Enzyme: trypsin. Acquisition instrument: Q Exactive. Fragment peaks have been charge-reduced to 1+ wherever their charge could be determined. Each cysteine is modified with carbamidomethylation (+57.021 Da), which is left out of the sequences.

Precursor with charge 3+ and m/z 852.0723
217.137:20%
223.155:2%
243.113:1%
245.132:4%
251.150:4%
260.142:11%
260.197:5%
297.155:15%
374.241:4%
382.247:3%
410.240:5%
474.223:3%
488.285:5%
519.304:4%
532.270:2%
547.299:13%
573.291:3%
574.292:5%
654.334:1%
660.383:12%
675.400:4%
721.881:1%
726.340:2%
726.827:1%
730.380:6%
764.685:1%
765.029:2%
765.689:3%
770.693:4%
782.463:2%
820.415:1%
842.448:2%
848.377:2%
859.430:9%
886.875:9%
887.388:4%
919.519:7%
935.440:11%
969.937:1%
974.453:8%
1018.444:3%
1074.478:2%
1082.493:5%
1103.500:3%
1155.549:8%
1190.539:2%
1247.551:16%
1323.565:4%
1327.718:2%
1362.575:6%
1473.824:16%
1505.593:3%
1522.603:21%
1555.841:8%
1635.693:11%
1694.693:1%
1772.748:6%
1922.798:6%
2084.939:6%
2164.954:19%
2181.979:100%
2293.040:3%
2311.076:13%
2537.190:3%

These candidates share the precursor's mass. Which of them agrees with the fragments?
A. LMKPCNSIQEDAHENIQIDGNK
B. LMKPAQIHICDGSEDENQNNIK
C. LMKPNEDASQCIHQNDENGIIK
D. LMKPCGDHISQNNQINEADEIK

B, sequence LMKPAQIHICDGSEDENQNNIK.

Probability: 0.99
Fragment annotation: {"260.197": "y2", "374.241": "y3", "488.285": "y4", "730.380": "y6", "859.430": "y7", "974.453": "y8", "1103.500": "y9", "1190.539": "y10", "1247.551": "y11", "1362.575": "y12", "1522.603": "y13", "1635.693": "y14", "1772.748": "y15", "886.875": "y15^2+", "2084.939": "y18", "2181.979": "y19", "1155.549": "y20^2+", "770.693": "y20^3+", "245.132": "b2", "782.463": "b7", "919.519": "b8", "654.334": "b11^2+", "969.937": "b17^2+", "1505.593": "y13-NH3", "2164.954": "y19-NH3", "2293.040": "y20-NH3", "1082.493": "b19-NH3^2+", "217.137": "a2", "223.155": "internal IH-CO", "251.150": "internal IH", "260.142": "internal MK", "297.155": "internal PAQ", "410.240": "internal PAQI", "547.299": "internal PAQIH", "660.383": "internal PAQIHI"}